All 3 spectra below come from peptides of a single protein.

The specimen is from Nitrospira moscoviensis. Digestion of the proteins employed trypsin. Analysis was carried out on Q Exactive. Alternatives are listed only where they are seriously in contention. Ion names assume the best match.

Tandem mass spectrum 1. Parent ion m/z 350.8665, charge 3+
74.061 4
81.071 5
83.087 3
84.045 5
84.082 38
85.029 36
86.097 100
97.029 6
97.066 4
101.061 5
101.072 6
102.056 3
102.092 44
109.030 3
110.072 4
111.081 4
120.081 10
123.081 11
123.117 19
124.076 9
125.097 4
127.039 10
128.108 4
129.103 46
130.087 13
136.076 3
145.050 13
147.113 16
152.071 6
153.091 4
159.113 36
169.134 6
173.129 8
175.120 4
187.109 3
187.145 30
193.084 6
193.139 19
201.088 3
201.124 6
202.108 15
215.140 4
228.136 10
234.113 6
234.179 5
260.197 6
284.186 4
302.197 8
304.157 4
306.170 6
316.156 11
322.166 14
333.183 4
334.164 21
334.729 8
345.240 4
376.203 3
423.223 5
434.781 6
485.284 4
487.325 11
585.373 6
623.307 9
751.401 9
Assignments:
147.11 y1
74.06 y1²⁺
423.22 y3
623.31 y5
751.40 y6
376.20 y6²⁺
201.12 b2
129.10 y1-H2O
130.09 y1-NH3
306.17 b6-NH3²⁺
173.13 a2
84.05 E-H2O immonium
84.08 K-NH3 immonium
86.10 L/I immonium
102.06 E immonium
120.08 F immonium
Candidate: LSVKAEFEK (98%)

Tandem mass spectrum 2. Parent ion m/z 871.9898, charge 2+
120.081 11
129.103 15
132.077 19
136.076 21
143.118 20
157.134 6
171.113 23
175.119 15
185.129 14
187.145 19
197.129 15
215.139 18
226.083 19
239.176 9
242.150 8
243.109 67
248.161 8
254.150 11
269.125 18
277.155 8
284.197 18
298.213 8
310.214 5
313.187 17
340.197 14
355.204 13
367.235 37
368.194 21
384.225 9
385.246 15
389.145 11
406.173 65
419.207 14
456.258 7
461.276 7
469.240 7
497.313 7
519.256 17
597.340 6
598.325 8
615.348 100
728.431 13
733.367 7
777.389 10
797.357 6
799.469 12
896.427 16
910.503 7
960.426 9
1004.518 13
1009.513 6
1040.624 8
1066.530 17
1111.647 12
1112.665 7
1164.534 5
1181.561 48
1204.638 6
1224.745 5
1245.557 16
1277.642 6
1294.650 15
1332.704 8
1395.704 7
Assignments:
248.16 y2
461.28 y4
615.35 y6
728.43 y7
799.47 y8
1111.65 y11
243.11 b2
406.17 b3
519.26 b4
129.10 y1-H2O
597.34 y6-H2O
598.33 y6-NH3
910.50 y9-NH3
226.08 b2-NH3
389.15 b3-NH3
269.13 int. PGN
298.21 int. LIA
313.19 int. ALQ
368.19 int. PGNV
384.23 int. ALQA
469.24 int. PGNVT
136.08 Y immonium
Candidate: NQYLIALQALPGNVTK (90%)

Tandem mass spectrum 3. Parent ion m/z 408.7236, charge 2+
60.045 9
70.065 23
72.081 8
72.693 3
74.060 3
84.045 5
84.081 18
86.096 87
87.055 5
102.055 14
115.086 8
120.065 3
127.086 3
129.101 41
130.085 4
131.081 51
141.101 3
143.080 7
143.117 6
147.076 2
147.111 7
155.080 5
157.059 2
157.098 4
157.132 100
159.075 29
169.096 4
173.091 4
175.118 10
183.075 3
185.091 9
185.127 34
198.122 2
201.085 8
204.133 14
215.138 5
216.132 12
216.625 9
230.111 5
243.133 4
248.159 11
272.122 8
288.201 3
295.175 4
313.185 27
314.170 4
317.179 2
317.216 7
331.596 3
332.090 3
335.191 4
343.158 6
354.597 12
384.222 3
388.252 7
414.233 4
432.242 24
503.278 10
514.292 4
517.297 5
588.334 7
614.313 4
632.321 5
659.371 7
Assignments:
120.07 y1
248.16 y2
335.19 y3
432.24 y4
216.63 y4²⁺
503.28 y5
632.32 y6
185.13 b2
314.17 b3
102.06 y1-H2O
317.18 y3-H2O
414.23 y4-H2O
614.31 y6-H2O
157.13 a2
141.10 int. AP-CO
157.10 int. PS-CO
169.10 int. AP
173.09 int. EA-CO
183.08 int. EA-H2O
185.09 int. PS
198.12 int. SK-H2O
201.09 int. EA
215.14 int. LE-CO
216.13 int. SK
243.13 int. LE
295.18 int. PSK-H2O
313.19 int. PSK
384.22 int. APSK
60.05 S immonium
70.07 P immonium
74.06 T immonium
84.05 E-H2O immonium
84.08 K-NH3 immonium
86.10 L/I immonium
Candidate: ALEAPSKT (99%)
Probably mixed in: SAAAEALGK/2 at m/z 409.22, with y1 147.11, b2 159.08, y2 204.13, b3 230.11, y3 317.22, y4 388.25, y5 517.30, y6 588.33, y7 659.37

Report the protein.
Lipoprotein (NITMOv2_3711, A0A0K2GGL1).

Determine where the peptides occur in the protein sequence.
NQYLIALQALPGNVTK (192-207), LSVKAEFEK (208-216), ALEAPSKT (245-252).

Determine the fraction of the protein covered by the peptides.
Sequence coverage is 13% (33 of 252 residues).